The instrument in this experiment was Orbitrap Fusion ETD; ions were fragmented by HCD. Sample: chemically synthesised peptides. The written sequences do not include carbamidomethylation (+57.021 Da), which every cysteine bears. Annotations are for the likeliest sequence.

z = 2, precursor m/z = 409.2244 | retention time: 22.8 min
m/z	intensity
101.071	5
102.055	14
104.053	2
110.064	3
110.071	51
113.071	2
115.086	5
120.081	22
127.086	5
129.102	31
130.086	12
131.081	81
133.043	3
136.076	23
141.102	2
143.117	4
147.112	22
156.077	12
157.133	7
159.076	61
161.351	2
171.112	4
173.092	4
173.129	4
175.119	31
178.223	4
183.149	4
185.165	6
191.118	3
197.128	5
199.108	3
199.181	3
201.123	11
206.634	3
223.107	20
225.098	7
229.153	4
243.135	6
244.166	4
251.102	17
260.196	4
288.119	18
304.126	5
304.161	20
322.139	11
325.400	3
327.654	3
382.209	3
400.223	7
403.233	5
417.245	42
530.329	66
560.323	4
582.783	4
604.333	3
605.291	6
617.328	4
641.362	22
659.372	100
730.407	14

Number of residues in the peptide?
7 residues long.

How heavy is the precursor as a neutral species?
816.434 Da = 2 × (m/z − 1.00728).

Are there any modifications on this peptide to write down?
No, none.

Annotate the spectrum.
y(1)+ +R 175.119; y(2)+ +E 304.161; y(3)+ +L 417.245; y(4)+ +L 530.329; y(5)+ +E 659.372; y(6)+ +A 730.407; b(2)+ +SA 159.076; b(3)+ +E 288.119; y(5)-H2O+ 641.362; a(2)+ 131.081; prec-H2O++ 400.223; int(EL) 243.135; immonium E 102.055

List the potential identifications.
SAELLER
Match confidence: 90%

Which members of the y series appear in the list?
y1, y2, y3, y4, y5 and y6.

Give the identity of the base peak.
m/z 659.372 represents y(5)+, namely the last 5 residues (ELLER), charge 1+.

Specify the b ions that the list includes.
b2 and b3.